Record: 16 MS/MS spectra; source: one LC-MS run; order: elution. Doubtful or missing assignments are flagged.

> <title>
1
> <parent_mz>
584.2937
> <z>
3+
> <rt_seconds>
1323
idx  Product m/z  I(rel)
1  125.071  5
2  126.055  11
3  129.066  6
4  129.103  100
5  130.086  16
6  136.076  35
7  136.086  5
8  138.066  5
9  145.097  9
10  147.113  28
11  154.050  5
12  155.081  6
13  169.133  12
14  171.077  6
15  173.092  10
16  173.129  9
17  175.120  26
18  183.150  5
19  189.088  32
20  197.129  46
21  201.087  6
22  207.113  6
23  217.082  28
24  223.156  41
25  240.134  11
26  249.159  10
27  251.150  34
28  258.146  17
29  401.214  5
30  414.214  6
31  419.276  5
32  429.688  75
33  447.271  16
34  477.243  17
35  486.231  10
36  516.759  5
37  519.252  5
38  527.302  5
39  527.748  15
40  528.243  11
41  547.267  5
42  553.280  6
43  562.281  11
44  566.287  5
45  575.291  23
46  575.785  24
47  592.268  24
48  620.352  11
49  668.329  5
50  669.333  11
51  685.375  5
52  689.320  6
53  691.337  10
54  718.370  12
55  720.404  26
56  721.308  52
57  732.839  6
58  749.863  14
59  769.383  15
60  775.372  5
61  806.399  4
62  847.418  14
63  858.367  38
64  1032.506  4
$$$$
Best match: HIYLSC[Carbamidomethyl]KEETNVQK picked at isotope +2
Reliability: confident
Formula: C75H121N21O25S
Explained intensity: 32%
Protein: Protein EFR3 homolog B (EFR3B, Q9Y2G0)
Ion assignments:
129.103,y1-H2O
223.156,a2
136.076,imm(Y)
251.150,b2
147.113,y1
258.146,y2-NH3
130.086,y1-NH3
749.863,y12++
847.418,y7
718.370,y6
414.214,b3
668.329,y11++
527.302,b4
806.399,y13++

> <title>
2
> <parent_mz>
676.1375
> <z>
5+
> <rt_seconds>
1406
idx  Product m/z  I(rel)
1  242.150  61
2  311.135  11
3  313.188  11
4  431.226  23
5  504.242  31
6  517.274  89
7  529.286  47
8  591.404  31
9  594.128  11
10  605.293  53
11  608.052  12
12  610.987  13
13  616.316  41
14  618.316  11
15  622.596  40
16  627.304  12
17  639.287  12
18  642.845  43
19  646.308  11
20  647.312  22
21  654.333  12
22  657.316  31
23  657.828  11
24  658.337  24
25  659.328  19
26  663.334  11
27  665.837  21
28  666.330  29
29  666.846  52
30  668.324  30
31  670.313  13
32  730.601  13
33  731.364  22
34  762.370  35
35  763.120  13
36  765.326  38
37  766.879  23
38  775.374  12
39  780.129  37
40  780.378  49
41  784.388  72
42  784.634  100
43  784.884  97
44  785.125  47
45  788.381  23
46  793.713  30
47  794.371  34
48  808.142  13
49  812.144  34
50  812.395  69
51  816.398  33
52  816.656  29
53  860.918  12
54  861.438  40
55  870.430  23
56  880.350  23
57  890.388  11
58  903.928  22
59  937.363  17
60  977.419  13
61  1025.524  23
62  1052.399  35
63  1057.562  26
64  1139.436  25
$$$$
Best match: IQAQQQATKPSKEMSGSNETSSPVSEKPSASR picked at isotope +1
Reliability: likely
Ion assignments:
517.274,y5
242.150,b2
666.846,y13++
529.286,y10++
616.316,y12++
861.438,y8
793.713,y23+++
1057.562,y10
788.381,y15++
431.226,y8++
731.364,y14++
903.928,y18++
313.188,b3

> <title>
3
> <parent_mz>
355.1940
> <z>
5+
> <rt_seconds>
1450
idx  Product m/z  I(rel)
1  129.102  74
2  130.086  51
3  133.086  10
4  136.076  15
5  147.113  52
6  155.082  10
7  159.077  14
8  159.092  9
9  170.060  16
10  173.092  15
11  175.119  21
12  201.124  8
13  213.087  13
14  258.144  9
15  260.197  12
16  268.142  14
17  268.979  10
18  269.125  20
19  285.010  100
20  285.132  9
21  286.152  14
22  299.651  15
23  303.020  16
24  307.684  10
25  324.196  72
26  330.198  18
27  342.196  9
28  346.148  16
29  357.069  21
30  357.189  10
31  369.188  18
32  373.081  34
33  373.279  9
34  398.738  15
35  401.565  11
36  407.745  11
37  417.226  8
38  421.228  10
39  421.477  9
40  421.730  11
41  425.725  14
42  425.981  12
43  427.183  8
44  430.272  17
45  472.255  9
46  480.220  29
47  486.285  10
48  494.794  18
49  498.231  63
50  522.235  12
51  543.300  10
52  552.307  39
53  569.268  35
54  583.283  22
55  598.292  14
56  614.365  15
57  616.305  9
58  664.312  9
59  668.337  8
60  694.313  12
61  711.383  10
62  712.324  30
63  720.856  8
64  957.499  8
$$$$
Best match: AERPDVDEKRSDLLK picked at isotope +1
Reliability: confident
Formula: C74H127N23O27
Explained intensity: 39%
Ion assignments:
129.102,y1-H2O
498.231,ERPD internal
147.113,y1
130.086,y1-NH3
552.307,y9++
569.268,b5
494.794,y8++
330.198,y8+++
369.188,RPD internal
430.272,y7++
173.092,a2
260.197,y2
401.565,y10+++
357.189,b3
543.300,y9-H2O++
486.285,y8-NH3++
373.279,y3
472.255,y12+++
668.337,b6
427.183,PDVD internal

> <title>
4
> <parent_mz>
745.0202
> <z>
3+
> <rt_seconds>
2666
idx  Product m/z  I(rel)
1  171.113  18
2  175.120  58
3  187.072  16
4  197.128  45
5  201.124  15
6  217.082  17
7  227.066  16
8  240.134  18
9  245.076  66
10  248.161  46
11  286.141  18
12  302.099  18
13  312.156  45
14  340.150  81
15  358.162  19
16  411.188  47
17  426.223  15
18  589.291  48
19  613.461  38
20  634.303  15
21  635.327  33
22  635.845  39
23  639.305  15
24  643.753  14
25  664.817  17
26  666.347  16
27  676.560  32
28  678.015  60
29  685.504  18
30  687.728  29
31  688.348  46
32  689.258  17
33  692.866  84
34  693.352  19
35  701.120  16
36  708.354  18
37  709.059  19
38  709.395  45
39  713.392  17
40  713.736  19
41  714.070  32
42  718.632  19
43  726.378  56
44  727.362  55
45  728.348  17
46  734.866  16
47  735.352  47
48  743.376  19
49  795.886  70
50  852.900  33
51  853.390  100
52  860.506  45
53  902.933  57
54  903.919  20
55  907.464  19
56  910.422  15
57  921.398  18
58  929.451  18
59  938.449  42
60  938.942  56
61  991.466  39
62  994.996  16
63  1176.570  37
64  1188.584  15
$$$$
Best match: EDIAVN[Deamidated]GEVEGKEEVEQETK
Reliability: probable
Formula: C92H149N23O41
Explained intensity: 35%
Protein: Neurofilament medium polypeptide (NEFM, P07197)
Ion assignments:
853.390,y15++
340.150,b3-H2O
795.886,y14++
245.076,b2
902.933,y16++
411.188,b4-H2O
248.161,y2
938.449,y17++
991.466,y8
1176.570,y10
358.162,b3
286.141,AVN[Deamidated] internal
929.451,y17-H2O++
302.099,N[Deamidated]GE internal
217.082,a2
994.996,y18++
227.066,b2-H2O
910.422,b9-H2O
634.303,y5

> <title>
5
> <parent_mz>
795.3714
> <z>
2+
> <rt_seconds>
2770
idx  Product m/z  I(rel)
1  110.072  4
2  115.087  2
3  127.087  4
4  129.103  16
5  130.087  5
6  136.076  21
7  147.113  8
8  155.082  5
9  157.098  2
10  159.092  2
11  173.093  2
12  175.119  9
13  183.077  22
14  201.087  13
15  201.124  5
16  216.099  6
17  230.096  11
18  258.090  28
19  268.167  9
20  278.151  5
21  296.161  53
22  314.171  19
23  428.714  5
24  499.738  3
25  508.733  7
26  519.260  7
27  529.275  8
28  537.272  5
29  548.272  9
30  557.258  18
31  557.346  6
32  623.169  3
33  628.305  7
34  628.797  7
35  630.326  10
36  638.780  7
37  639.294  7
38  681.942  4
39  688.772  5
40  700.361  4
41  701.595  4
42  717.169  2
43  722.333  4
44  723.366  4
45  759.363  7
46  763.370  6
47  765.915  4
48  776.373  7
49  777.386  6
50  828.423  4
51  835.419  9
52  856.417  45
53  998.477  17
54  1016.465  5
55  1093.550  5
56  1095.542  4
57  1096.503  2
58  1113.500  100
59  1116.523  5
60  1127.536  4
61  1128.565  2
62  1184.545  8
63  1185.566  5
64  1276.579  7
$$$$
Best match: [Acetyl]-ASLYPC[Carbamidomethyl]PETPQER
Reliability: likely
Ion assignments:
1113.500,y9
296.161,b3-H2O
856.417,y7
258.090,PC[Carbamidomethyl] internal
183.077,b2-H2O
136.076,imm(Y)
314.171,b3
557.258,y9++
201.087,b2
230.096,PC[Carbamidomethyl]-CO internal
630.326,y5
175.119,y1
529.275,y4
638.780,y10++
1276.579,y10
759.363,y6
508.733,y8++
1016.465,y8
201.124,SL internal
428.714,y7++
173.093,a2

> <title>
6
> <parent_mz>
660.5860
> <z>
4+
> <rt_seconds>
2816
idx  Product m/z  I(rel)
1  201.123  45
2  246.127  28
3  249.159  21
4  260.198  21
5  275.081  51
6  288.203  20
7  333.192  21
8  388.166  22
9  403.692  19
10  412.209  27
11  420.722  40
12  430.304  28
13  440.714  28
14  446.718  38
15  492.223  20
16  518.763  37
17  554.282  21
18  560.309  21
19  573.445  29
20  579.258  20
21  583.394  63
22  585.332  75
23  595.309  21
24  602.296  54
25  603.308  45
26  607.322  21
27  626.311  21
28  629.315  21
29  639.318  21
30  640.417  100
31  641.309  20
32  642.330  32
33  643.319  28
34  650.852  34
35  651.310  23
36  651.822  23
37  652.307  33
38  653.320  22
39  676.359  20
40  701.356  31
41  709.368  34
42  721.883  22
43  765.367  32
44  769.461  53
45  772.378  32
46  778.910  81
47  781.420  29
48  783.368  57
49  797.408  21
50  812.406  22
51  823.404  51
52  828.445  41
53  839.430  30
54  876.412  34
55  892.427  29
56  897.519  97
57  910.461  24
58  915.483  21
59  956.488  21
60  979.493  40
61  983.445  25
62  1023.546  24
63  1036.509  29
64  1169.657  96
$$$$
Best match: AVSHSLNNC[Carbamidomethyl]VNC[Carbamidomethyl]LPGQKDVDVALK picked at isotope +1
Reliability: probable
Formula: C110H184N34O37S2
Explained intensity: 28%
Ion assignments:
1169.657,y11
778.910,y14++
585.332,y11++
823.404,b8
828.445,y15++
709.368,b7
876.412,b16++
430.304,y4
412.209,b8++
983.445,b9
721.883,y13++
388.166,NC[Carbamidomethyl]L internal
956.488,y17-H2O++
260.198,y2
492.223,b9++
403.692,b8-NH3++

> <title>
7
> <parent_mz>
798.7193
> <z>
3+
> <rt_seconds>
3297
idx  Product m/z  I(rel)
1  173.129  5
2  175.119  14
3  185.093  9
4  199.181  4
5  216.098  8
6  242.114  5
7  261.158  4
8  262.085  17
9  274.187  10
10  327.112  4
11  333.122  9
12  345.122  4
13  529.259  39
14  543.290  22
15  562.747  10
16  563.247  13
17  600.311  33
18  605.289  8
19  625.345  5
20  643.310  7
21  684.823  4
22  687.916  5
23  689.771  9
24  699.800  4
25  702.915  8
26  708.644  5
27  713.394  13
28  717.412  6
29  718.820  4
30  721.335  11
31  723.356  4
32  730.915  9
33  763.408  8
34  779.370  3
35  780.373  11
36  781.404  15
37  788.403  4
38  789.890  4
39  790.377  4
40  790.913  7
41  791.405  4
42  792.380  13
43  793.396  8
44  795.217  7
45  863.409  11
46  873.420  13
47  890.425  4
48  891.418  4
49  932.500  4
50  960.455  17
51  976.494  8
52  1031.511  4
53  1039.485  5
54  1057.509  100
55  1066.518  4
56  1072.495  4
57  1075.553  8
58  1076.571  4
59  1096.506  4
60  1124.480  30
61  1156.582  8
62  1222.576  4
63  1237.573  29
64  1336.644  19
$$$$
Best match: TC[Carbamidomethyl]ALYYHSGALVPSC[Carbamidomethyl]LGPGQNK picked at isotope +1
Reliability: confident
Formula: C104H161N29O32S2
Explained intensity: 62%
Protein: Protein dispatched homolog 2 (DISP2, A7MBM2)
Ion assignments:
1057.509,y10
529.259,y10++
600.311,y6
1124.480,b10
1237.573,b11
543.290,y5
1336.644,b12
960.455,y9
262.085,b2
873.420,y8
713.394,y7
563.247,b10++ M+1
792.380,precursor-H2O+++
562.747,b10++
333.122,b3
185.093,PS internal
1156.582,y11
216.098,SGA internal
1039.485,y10-H2O
1066.518,y20++
261.158,y2
327.112,PSC[Carbamidomethyl]-H2O internal
345.122,PSC[Carbamidomethyl] internal

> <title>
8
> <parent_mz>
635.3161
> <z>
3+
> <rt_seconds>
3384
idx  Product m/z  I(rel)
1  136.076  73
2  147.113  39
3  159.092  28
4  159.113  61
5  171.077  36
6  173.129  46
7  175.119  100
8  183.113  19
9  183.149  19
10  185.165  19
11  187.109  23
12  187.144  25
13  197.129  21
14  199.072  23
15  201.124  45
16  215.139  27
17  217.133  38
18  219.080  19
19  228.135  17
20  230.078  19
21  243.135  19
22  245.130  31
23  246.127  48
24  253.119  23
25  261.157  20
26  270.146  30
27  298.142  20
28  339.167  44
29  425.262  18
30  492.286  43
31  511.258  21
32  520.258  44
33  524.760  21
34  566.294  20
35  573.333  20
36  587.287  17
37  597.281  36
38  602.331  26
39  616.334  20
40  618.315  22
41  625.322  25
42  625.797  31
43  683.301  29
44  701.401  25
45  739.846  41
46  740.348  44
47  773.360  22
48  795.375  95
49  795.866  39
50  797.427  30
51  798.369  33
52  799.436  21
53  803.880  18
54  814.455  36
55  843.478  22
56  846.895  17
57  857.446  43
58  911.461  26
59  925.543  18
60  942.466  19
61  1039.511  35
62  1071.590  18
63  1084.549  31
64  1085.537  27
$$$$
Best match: IPFYM[Oxidation]STDC[Carbamidomethyl]ENLLKR picked at isotope +1
Reliability: unlikely
Could also be: ASSAAPSGSGEAESVRRER [unlikely]
The evidence is split between these peptides.
Ion assignments, taking the likeliest candidate:
175.119,y1
136.076,imm(Y)
597.281,y14+++
683.301,y11-NH3++
773.360,y12++
618.315,y10++
183.149,a2
846.895,y13++

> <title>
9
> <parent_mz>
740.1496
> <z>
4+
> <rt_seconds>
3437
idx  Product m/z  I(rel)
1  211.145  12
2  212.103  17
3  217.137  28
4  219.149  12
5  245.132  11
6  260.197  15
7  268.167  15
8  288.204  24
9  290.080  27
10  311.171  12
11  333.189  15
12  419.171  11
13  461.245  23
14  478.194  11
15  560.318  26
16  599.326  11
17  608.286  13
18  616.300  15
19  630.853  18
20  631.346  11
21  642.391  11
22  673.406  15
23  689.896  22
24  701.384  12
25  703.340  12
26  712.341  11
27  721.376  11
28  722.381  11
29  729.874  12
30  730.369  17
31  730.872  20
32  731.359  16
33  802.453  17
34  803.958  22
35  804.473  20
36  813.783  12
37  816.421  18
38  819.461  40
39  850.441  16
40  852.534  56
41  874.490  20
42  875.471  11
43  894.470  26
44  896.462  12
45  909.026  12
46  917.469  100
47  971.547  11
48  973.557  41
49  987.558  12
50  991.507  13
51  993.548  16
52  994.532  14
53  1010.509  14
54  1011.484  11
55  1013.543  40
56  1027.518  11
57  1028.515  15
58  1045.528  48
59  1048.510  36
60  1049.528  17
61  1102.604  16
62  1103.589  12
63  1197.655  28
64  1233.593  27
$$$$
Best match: EC[Carbamidomethyl]PIPNVQNSPIPAKLPEPVKASEAAAK picked at isotope +2
Reliability: likely
Ion assignments:
819.461,y24+++
1197.655,y12
290.080,b2
803.958,y16++
874.490,y9
909.026,y18++
599.326,y12++
971.547,y10

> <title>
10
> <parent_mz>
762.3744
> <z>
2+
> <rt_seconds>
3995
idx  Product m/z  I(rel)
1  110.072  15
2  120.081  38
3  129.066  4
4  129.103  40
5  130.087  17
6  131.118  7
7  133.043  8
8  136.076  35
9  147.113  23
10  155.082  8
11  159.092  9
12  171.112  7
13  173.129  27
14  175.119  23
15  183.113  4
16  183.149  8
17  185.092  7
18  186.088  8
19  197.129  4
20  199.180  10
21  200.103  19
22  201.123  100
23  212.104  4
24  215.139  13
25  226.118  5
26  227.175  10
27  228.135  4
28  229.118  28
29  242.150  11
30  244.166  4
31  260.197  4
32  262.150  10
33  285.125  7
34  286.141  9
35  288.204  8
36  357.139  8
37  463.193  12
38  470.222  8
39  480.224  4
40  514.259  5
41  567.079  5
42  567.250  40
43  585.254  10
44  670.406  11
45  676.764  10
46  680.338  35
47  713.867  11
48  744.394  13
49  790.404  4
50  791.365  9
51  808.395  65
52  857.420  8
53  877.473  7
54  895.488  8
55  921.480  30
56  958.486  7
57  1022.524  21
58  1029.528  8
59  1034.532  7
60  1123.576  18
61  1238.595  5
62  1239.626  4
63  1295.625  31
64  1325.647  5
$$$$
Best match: DIGDTTIQLSW[Dioxidation]SR
Reliability: probable
Formula: C64H102N18O25
Explained intensity: 52%
Protein: Contactin-2 (CNTN2, Q02246)
Ion assignments:
201.123,a2
808.395,y6
567.250,y4
680.338,y5
1295.625,y11
921.480,y7
229.118,b2
175.119,y1
1022.524,y8
1123.576,y9
215.139,TI internal
463.193,y3-NH3
242.150,IQ internal
585.254,b6-H2O
262.150,y2
159.092,imm(W)
791.365,y6-NH3
286.141,b3
171.112,IG internal
1238.595,y10
480.224,y3
197.129,TI-H2O internal

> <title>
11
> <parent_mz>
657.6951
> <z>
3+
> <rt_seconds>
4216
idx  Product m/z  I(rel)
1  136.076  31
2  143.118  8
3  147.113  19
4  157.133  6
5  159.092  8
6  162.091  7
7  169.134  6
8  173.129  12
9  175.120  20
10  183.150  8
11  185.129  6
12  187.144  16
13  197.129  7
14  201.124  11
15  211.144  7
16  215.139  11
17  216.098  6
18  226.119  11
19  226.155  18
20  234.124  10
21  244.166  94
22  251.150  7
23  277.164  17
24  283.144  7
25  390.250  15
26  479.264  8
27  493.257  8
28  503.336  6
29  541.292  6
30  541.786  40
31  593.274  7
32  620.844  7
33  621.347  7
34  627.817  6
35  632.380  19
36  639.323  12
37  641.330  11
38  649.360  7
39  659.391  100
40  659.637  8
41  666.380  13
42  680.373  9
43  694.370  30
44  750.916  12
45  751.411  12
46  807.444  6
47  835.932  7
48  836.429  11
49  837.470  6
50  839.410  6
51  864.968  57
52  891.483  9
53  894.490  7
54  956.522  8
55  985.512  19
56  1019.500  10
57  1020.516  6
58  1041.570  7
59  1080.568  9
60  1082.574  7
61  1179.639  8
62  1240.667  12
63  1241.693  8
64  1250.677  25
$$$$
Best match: [Delta:H(2)C(2)]-LHIIEVGTPPTGNQPFPK
Reliability: likely
Ion assignments:
244.166,y2
541.786,y10++
632.380,b5
147.113,y1
985.512,y9
226.155,y2-H2O
277.164,b2
390.250,b3
1241.693,b12
493.257,y9++
1082.574,y10
621.347,b12++
503.336,b4

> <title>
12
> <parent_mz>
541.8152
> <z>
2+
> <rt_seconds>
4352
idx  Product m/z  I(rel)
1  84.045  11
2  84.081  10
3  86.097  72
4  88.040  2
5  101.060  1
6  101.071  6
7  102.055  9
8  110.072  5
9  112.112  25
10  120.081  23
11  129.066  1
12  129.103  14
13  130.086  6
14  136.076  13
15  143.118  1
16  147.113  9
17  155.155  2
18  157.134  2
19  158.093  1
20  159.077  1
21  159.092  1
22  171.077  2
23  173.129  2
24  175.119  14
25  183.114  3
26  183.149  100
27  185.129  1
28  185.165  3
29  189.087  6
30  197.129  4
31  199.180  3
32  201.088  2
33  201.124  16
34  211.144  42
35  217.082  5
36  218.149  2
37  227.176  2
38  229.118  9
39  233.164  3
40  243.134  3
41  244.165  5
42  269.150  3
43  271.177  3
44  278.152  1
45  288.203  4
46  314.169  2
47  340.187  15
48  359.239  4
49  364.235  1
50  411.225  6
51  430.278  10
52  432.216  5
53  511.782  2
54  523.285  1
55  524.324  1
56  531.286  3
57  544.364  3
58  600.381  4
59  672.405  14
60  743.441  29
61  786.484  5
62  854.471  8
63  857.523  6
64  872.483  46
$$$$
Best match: [Delta:H(2)C(2)]-ALEAELAALR
Reliability: likely
Ion assignments:
183.149,a2
86.097,imm(L/I)
872.483,y8
211.144,b2
743.441,y7
340.187,b3
672.405,y6
175.119,y1
84.045,imm(E-H2O)
430.278,y4
102.055,imm(E)
854.471,y8-H2O
411.225,b4
359.239,y3
288.203,y2
271.177,y2-NH3
243.134,LE internal
201.088,EA internal
314.169,LEA internal
157.134,LA-CO internal
158.093,y1-NH3
185.129,LA internal

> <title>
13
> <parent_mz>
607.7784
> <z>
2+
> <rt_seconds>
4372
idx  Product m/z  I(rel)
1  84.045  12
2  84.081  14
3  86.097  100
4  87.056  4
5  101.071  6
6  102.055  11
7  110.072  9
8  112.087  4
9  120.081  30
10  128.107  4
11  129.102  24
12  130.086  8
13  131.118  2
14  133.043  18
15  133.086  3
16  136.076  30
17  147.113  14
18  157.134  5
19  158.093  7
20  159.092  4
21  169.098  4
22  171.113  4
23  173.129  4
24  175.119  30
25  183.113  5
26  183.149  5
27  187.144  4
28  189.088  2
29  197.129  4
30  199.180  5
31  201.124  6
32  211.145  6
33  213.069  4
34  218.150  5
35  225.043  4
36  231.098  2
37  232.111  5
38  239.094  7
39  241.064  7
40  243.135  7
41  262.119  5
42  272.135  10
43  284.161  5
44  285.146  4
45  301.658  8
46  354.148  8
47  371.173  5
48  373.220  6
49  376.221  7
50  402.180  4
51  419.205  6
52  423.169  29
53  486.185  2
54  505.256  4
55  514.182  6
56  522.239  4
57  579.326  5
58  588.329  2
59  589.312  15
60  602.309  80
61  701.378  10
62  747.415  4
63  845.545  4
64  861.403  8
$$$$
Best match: C[Pyro-carbamidomethyl]PIC[Carbamidomethyl]VPC[Carbamidomethyl]GLR
Reliability: likely
Ion assignments:
86.097,imm(L/I)
602.309,y5
175.119,y1
133.043,imm(C(cam))
701.378,y6
301.658,y5++
861.403,y7
354.148,b3
241.064,b2
158.093,y1-NH3
514.182,b4
211.145,PI internal
371.173,PIC[Carbamidomethyl] internal
183.149,PI-CO internal
112.087,imm(R-NH3)
505.256,y4
213.069,a2
171.113,GL internal
197.129,VP internal
486.185,a4

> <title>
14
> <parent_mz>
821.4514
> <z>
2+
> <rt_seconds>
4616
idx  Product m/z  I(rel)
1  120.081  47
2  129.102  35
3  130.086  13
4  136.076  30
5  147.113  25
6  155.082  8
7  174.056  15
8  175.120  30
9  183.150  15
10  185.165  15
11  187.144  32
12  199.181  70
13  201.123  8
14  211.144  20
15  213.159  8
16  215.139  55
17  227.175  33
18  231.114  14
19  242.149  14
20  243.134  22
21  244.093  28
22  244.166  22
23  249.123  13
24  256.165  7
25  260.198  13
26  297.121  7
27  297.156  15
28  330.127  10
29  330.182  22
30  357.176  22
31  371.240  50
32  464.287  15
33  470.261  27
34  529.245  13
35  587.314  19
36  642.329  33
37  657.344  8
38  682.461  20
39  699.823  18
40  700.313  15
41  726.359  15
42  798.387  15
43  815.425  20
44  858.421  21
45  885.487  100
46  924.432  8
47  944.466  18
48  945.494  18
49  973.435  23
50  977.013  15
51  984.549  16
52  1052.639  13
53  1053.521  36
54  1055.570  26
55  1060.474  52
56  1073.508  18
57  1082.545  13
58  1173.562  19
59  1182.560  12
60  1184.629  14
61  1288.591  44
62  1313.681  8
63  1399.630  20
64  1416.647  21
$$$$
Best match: TLLEEAVPLSC[Carbamidomethyl]ALPK picked at isotope +1
Reliability: confident
Formula: C73H125N17O23S
Explained intensity: 27%
Protein: CAP-Gly domain-containing linker protein 3 (CLIP3, Q96DZ5)
Ion assignments:
885.487,y8
215.139,b2
129.102,y1-H2O
642.329,PLSC[Carbamidomethyl]AL internal
187.144,a2
147.113,y1
244.166,y2
984.549,y9
1184.629,y11
529.245,PLSC[Carbamidomethyl]A internal
130.086,y1-NH3
330.127,EEA internal
657.344,b6
1313.681,y12

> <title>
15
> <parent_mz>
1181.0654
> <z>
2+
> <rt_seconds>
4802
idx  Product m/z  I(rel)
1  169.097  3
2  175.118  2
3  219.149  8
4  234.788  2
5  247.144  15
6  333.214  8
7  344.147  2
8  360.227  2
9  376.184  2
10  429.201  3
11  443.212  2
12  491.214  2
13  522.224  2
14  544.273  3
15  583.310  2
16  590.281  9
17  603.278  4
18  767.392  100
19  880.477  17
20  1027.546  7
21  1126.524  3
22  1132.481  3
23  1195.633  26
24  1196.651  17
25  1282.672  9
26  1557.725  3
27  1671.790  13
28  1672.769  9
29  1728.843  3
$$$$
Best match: VFLDDVNDC[Carbamidomethyl]SPAFIPSSYSVK picked at isotope +1
Reliability: probable
Formula: C106H158N24O35S
Explained intensity: 81%
Protein: Protocadherin Fat 3 (FAT3, Q8TDW7)
Ion assignments:
767.392,y7
1195.633,y11
880.477,y8
247.144,b2
590.281,b5
1672.769,b15-H2O
1282.672,y12
333.214,y3
219.149,a2
1027.546,y9
1557.725,y14
169.097,PA internal
491.214,FLDD internal
583.310,y5
376.184,FLD internal
360.227,b3
443.212,LDDV internal
344.147,LDD internal

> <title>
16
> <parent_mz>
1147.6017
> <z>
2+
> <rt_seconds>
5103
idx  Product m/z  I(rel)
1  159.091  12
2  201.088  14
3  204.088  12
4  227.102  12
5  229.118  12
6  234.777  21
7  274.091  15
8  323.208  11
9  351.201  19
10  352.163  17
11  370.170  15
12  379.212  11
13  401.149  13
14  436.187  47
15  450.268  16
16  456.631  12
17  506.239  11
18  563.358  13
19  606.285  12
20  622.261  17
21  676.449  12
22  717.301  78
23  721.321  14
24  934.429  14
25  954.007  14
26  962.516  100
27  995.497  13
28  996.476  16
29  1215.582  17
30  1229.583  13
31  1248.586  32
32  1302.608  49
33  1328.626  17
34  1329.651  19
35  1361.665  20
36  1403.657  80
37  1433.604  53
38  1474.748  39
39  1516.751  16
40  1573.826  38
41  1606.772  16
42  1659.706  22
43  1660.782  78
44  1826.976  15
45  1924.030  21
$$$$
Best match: GSGPAPGPVVLLNSLNVDAVC[Carbamidomethyl]EK picked at isotope +1
Reliability: probable
Formula: C99H165N27O33S
Explained intensity: 41%
Protein: Kinase D-interacting substrate of 220 kDa (KIDINS220, Q9ULH0)
Ion assignments:
962.516,y18++
436.187,y3
1474.748,y13
1573.826,y14
1248.586,y11
1924.030,y18
1361.665,y12
351.201,PGPV internal
352.163,b5-H2O
450.268,PGPVV internal
1826.976,y17
370.170,b5
934.429,y8
954.007,y18-NH3++
721.321,y6
563.358,PGPVVL internal
606.285,y5
506.239,b7-H2O

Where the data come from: Species listed for the study: Homo sapiens and Mus musculus. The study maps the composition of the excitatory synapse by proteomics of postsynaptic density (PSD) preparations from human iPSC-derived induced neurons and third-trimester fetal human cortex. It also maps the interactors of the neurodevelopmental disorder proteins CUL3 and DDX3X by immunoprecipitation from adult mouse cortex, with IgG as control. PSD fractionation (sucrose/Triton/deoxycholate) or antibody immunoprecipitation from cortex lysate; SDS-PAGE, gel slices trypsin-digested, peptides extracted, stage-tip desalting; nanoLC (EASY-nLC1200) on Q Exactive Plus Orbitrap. Sample conditions: strain: hiPSC-derived induced neurons; material: induced neurons; time: 3 weeks; extract: postsynaptic density fraction. Proteolytic enzyme: trypsin. Spectra were acquired by HCD fragmentation.